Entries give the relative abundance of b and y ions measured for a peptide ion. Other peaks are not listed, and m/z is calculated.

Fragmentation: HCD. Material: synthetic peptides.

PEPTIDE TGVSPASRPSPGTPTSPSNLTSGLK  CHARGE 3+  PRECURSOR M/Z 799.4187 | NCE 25
147.113[2] [y1]
159.076[20] [b2]
159.113[1] [y3++]
258.145[39] [b3]
260.197[1] [y2]
317.218[1] [y3]
345.177[42] [b4]
404.250[3] [y4]
427.230[1] [b9++]
442.230[2] [b5]
458.759[15] [y9++]
470.746[2] [b10++]
502.275[7] [y10++]
505.298[3] [y5]
513.267[2] [b6]
519.272[1] [b11++]
547.783[3] [b12++]
598.307[19] [b13++]
600.299[1] [b7]
601.325[89] [y12++]
618.382[1] [y6]
646.833[2] [b14++]
651.849[4] [y13++]
697.357[5] [b15++]
728.886[10] [y15++]
740.873[5] [b16++]
756.400[6] [b8]
819.457[4] [y8]
820.928[4] [y17++]
853.453[1] [b9]
898.979[2] [y18++]
916.510[33] [y9]
940.485[8] [b10]
942.495[5] [y19++]
978.013[7] [y20++]
1003.542[15] [y10]
1026.540[100] [y21++]
1037.537[1] [b11]
1070.056[63] [y22++]
1094.559[3] [b12]
1104.589[7] [y11]
1119.590[4] [y23++]
1148.101[2] [y24++]
1195.607[25] [b13]
1201.642[25] [y12]
1359.711[1] [y14]
1393.707[1] [b15]
1456.764[1] [y15]
1480.739[1] [b16]

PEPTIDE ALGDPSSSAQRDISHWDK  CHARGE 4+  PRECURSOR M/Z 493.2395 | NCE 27
147.113[5] [y1]
185.128[11] [b2]
242.150[2] [b3]
262.140[1] [y2]
357.177[3] [b4]
393.201[1] [y6++]
448.219[2] [y3]
448.221[2] [y11+++]
477.232[1] [y12+++]
538.594[100] [y14+++]
576.936[3] [y15+++]
585.278[5] [y4]
592.794[1] [y9++]
595.943[3] [y16+++]
628.294[2] [b7]
628.313[2] [y10++]
633.638[1] [y17+++]
671.829[5] [y11++]
715.345[12] [y12++]
758.861[17] [y13++]
807.387[24] [y14++]
864.900[1] [y15++]
893.411[1] [y16++]
900.421[1] [y7]

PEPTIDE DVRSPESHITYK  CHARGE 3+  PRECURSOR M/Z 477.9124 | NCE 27
147.113[60] [y1]
215.103[6] [b2]
278.148[12] [b5++]
310.176[25] [y2]
331.187[42] [y5++]
342.669[11] [b6++]
371.204[6] [b3]
374.703[98] [y6++]
411.224[48] [y3]
439.224[7] [y7++]
454.715[100] [b8++]
458.236[20] [b4]
487.751[8] [y8++]
511.257[46] [b9++]
524.308[68] [y4]
531.267[6] [y9++]
561.781[68] [b10++]
609.317[13] [y10++]
643.312[38] [b11++]
661.367[17] [y5]
684.331[75] [b6]
748.399[18] [y6]
771.363[44] [b7]
908.422[13] [b8]

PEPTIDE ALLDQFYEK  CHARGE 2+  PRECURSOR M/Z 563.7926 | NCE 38
147.113[38] [y1]
185.128[97] [b2]
276.155[37] [y2]
298.213[4] [b3]
439.219[96] [y3]
586.287[50] [y4]
714.346[40] [y5]
829.373[100] [y6]
942.457[80] [y7]
1055.541[3] [y8]

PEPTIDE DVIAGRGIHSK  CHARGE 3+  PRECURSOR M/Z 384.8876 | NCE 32
147.113[38] [y1]
215.103[36] [b2]
234.145[71] [y2]
335.188[4] [b7++]
371.204[12] [y3]
377.720[13] [y7++]
413.238[78] [y8++]
469.780[100] [y9++]
519.314[2] [y10++]
754.432[11] [y7]
825.469[22] [y8]

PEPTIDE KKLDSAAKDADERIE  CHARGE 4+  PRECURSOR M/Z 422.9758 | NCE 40
129.102[100] [b2++]
148.060[13] [y1]
185.644[1] [b3++]
209.126[1] [y3++]
243.158[1] [b4++]
257.197[2] [b2]
261.145[4] [y2]
286.674[1] [b5++]
370.281[2] [b3]
373.188[1] [y10+++]
417.246[20] [y3]
485.308[1] [b4]
488.241[8] [y8++]
523.759[3] [y9++]
546.288[45] [y4]
602.794[2] [y11++]
636.825[1] [b12++]
660.307[1] [y12++]
661.315[14] [y5]
714.414[1] [b7]
716.849[1] [y13++]
732.352[13] [y6]
847.379[25] [y7]
975.474[3] [y8]
1046.511[1] [y9]

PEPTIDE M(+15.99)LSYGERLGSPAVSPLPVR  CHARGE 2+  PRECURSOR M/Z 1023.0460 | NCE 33
175.119[57] [y1]
261.127[17] [b2]
371.240[23] [y3]
581.377[26] [y5]
668.409[18] [y6]
674.907[100] [y13++]
767.939[17] [y15++]
849.470[16] [y16++]
935.567[64] [y9]
949.528[80] [y18++]
1079.621[81] [y11]
1192.705[64] [y12]

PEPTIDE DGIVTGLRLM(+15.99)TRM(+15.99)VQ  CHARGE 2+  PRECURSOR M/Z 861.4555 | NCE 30
147.076[22] [y1]
246.145[6] [y2]
286.140[25] [b3]
385.208[7] [b4]
393.180[3] [y3]
486.256[3] [b5]
543.277[4] [b6]
549.281[5] [y4]
618.831[4] [y10++]
665.369[12] [b12++]
738.887[4] [b13++]
775.431[9] [y13++]
788.421[25] [b14++]
803.942[100] [y14++]
812.462[9] [b8]

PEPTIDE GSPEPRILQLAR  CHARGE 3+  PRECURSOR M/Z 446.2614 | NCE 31
145.061[5] [b2]
175.119[4] [y1]
180.124[1] [y3++]
242.114[1] [b3]
246.156[1] [y2]
359.240[1] [y3]
371.156[1] [b4]
435.288[1] [y7++]
483.814[100] [y8++]
487.299[3] [y4]
548.335[13] [y9++]
581.833[1] [b11++]
596.862[42] [y10++]
600.383[1] [y5]
713.467[1] [y6]

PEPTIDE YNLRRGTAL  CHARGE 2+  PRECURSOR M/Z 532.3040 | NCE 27
132.102[72] [y1]
203.139[70] [y2]
278.114[100] [b2]
352.204[66] [b5++]
380.714[17] [b6++]
391.198[9] [b3]
393.751[46] [y7++]
431.238[27] [b7++]
450.772[34] [y8++]
466.757[83] [b8++]
517.309[40] [y5]
547.299[25] [b4]
703.400[10] [b5]

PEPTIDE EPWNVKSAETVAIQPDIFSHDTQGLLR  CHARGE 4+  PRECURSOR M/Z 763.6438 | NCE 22
175.119[1] [y1]
227.103[1] [b2]
458.309[1] [y4]
470.254[1] [y8++]
500.260[6] [y13+++]
513.770[1] [y9++]
521.254[1] [b9++]
542.946[5] [y14+++]
571.777[2] [b10++]
580.641[6] [y15+++]
587.304[2] [y10++]
604.320[9] [y16+++]
621.312[6] [b11++]
626.293[2] [b5]
637.343[4] [y17+++]
643.846[4] [y11++]
656.830[10] [b12++]
671.025[2] [y18+++]
701.360[1] [y12++]
713.372[4] [b13++]
714.039[1] [y19+++]
749.886[100] [y13++]
754.388[1] [b6]
777.402[5] [b14++]
802.442[1] [y7]
809.427[2] [y22+++]
813.915[22] [y14++]
841.420[1] [b7]
870.457[33] [y15++]
880.464[1] [y24+++]
883.441[1] [b16++]
905.976[39] [y16++]
939.501[1] [y8]
942.491[1] [y25+++]
955.510[5] [y17++]
1006.034[2] [y18++]
1026.533[1] [y9]
1041.500[1] [b9]
1142.548[1] [b10]
1173.601[1] [y10]
1241.616[1] [b11]
1312.653[1] [b12]
1498.765[1] [y13]